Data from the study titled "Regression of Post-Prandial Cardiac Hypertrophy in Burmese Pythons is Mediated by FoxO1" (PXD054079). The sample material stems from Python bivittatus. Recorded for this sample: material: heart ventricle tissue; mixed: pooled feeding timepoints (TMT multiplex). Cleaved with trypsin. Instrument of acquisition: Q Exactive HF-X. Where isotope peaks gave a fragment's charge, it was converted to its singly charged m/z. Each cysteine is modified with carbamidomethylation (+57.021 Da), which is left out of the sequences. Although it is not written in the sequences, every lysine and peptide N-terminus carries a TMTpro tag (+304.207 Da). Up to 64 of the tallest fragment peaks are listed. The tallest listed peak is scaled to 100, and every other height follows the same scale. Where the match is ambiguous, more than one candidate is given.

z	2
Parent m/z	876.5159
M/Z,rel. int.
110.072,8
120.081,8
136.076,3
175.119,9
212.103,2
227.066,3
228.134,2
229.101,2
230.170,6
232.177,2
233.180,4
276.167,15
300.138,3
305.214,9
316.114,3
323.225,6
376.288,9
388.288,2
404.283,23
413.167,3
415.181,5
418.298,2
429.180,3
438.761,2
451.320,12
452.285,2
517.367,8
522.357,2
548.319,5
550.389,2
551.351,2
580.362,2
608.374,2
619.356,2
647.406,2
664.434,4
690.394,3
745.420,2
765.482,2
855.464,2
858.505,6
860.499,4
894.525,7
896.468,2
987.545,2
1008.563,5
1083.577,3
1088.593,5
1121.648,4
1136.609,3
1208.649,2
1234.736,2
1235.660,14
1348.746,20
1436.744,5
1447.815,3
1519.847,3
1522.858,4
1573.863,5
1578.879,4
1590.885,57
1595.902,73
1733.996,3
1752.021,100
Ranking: {"VIFTELNLLETR": "confident"}
PTMs: only the fixed ones; Formula: C74[13C]7H135N17[15N]2O23; Calculated monoisotopic mass: 1751.0154 Da; Precursor mass error: +1.1 ppm; Backbone bonds with an ion: 10 of 11; Taxon: Python bivittatus; Order not fixed by the main ion series: L9-E10
Assignments:
ion	m/z
y1	175.119
y2	276.167
y6	745.420
y7	858.505
y8	987.545
y9	1088.593
y10	1235.660
y11	1348.746
b1	404.283
b2	517.367
b3	664.434
b4	765.482
b5	894.525
b7	1121.648
b8	1234.736
a1	376.288
parent	1752.021
imm F	120.081
whole tag	305.214